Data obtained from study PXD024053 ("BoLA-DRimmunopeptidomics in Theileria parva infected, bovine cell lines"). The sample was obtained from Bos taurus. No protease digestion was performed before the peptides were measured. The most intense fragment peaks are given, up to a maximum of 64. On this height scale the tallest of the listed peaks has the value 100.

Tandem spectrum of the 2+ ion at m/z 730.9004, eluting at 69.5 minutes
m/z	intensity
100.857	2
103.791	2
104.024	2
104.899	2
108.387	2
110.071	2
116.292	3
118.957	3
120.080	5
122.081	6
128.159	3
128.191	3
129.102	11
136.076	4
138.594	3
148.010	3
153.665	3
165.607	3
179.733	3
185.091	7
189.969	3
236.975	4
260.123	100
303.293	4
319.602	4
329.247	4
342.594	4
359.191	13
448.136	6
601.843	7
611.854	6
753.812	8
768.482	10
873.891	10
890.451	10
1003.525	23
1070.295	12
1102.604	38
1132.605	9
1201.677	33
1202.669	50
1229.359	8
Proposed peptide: GTFQKWAALVVPSG (90%)
PTMs: none | Chemical formula: C69H105N17O18 | Calculated mass: 1459.7823 Da | Mass error: +2.7 ppm | Bonds covered: 4 of 13 | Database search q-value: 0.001 | Precursor neutral mass: 1459.786 Da | Residues the ladder does not order: G1-A8, P12-G14
Peak labels: {"260.123": "y3", "1102.604": "b10", "1201.677": "b11", "1003.525": "b9", "359.191": "y4", "890.451": "b8", "185.091": "internal PS", "120.080": "imm(F)"}